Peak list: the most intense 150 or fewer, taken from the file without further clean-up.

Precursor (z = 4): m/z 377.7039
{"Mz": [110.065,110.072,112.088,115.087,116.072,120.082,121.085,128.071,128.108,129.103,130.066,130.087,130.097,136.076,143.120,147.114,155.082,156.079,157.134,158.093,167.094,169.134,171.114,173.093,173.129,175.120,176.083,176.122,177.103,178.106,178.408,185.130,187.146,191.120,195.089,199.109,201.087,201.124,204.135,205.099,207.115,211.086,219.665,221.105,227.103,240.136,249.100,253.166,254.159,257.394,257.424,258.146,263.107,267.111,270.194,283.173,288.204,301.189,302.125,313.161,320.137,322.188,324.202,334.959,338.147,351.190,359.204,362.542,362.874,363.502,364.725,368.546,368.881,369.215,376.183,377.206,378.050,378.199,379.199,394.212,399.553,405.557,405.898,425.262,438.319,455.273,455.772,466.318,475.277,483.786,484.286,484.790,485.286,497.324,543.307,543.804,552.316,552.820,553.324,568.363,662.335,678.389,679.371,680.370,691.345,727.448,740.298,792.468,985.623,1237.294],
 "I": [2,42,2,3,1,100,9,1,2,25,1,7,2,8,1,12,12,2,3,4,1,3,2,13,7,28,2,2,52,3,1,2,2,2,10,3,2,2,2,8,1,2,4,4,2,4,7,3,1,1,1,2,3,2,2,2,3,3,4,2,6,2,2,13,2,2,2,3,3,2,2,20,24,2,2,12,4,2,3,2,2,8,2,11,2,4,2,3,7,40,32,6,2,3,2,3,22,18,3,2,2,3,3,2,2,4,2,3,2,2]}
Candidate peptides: {"GFAEHGTLNRHLR": "99%"}
Theoretical neutral mass: 1506.7804 Da; Bond coverage: 7 of 12; Protein match: Transcription factor E4F1 (E4F1, Q66K89); Organism: Homo sapiens; Stretches of unproven order: G1-F2, A3-E4, T7-R10
What each peak is:
110.07 Imm-H
112.09 Imm-R-NH3
120.08 Imm-F
121.09 Imm-F isotope
158.09 y1-NH3
167.09 HG-CO internal
173.09 AE-CO internal
175.12 y1
176.12 y1 isotope
177.10 a2
178.11 a2 isotope
195.09 HG internal
201.09 AE internal
205.10 b2
249.10 EH-H2O internal
267.11 EH internal
270.19 y2-H2O
288.20 y2
320.14 AEH-H2O internal
338.15 AEH internal
368.55 y9+++
368.88 y9+++ isotope
369.22 y9+++ 2nd isotope
425.26 y3
455.27 y7++
455.77 y7++ isotope
475.28 y8-NH3++
483.79 y8++
484.29 y8++ isotope
484.79 y8++ 2nd isotope
485.29 TLNR internal
543.31 y9-H2O++
543.80 y9-NH3++
552.32 y9++
552.82 y9++ isotope
553.32 y9++ 2nd isotope
678.39 y5-NH3

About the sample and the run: Taxonomy: Homo sapiens. Protein digestion was performed with trypsin. Precursor fragmentation: HCD.